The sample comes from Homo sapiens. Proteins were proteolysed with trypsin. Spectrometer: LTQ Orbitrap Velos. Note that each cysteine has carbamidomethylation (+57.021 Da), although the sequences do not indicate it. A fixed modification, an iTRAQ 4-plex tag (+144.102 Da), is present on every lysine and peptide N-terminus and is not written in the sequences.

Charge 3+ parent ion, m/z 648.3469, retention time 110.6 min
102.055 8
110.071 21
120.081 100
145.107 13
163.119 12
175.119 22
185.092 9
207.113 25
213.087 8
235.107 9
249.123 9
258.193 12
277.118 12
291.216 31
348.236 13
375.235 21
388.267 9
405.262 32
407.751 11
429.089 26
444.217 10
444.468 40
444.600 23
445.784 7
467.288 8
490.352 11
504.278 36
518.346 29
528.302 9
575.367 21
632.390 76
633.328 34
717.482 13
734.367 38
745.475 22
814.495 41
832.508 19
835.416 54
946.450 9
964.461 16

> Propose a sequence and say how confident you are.
LFIGGLSFETTEESLR (99%)

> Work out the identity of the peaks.
120.081: imm. F
632.390: b5
835.416: y7
814.495: b7-18
734.367: y6
504.278: y4
405.262: b2
518.346: b3
207.113: SF-28 internal
745.475: b6
175.119: y1
375.235: y3
575.367: b4
832.508: b7
964.461: y8
717.482: a6
258.193: b1
277.118: FE internal
490.352: a3
946.450: y8-18
249.123: FE-28 internal
235.107: SF internal
102.055: imm. E

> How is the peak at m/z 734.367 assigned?
Identity of m/z 734.367: y6 - the last 6 residues (TEESLR), charge 1+.

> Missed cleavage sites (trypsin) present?
No missed sites.

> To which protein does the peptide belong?
Heterogeneous nuclear ribonucleoproteins A2/B1 (HNRNPA2B1, P22626), residues 23 to 38.

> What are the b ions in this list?
b1, b2, b3, b4, b5, b6 and b7.